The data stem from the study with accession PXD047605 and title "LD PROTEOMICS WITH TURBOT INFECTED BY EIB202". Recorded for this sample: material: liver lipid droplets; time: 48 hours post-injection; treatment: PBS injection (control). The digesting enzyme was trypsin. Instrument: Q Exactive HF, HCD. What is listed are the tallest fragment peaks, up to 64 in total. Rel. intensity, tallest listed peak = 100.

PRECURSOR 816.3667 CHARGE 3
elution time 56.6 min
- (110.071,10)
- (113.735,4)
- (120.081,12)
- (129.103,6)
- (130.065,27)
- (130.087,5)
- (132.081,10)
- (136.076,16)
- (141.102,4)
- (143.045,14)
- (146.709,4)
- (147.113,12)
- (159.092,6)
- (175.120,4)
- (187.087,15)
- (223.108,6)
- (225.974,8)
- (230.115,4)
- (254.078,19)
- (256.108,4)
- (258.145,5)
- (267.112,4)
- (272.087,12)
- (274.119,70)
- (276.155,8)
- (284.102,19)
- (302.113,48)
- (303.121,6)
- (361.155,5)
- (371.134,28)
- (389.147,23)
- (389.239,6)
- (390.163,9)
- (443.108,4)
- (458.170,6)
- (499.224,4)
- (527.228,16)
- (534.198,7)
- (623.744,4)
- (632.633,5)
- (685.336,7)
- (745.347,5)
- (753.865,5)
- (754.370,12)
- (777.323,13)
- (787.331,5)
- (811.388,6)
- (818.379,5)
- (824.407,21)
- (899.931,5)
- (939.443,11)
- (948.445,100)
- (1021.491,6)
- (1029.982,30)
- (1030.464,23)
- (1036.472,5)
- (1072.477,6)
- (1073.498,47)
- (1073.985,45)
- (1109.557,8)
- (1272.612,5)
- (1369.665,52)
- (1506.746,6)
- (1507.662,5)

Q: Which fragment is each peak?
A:
110.071: Imm-H
120.081: Imm-F
129.103: y1-H2O
130.087: y1-NH3
136.076: Imm-Y
147.113: y1
159.092: Imm-W
258.145: y2-H2O
267.112: int EH
274.119: a2
276.155: y2
284.102: b2-H2O
302.113: b2
361.155: a3
371.134: b3-H2O
389.147: b3
389.239: y3
527.228: int PYEH
534.198: b4-H2O
685.336: y13^2+
745.347: y14-NH3^2+
753.865: y14^2+
818.379: y15^2+
824.407: y8
899.931: y16^2+
939.443: y9
948.445: y17^2+
1029.982: y18^2+
1073.498: y19^2+
1109.557: y11
1272.612: y12
1369.665: y13
1506.746: y14

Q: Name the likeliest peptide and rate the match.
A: DWSYPYEHPYGLDGGSSFLEK - 0.99

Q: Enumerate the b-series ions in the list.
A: b2 and b3.

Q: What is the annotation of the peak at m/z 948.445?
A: The ion y17^2+ accounts for m/z 948.445: the last 17 residues (PYEHPYGLDGGSSFLEK), charge 2+.

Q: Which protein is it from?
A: GB1/RHD3-type G domain-containing protein (LOC118312791, A0A8D3BI39), residues 234 to 254; the same sequence is also encoded elsewhere (other genes: 1).

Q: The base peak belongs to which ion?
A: Assignment for m/z 948.445: y17^2+, i.e. the last 17 residues (PYEHPYGLDGGSSFLEK), charge 2+.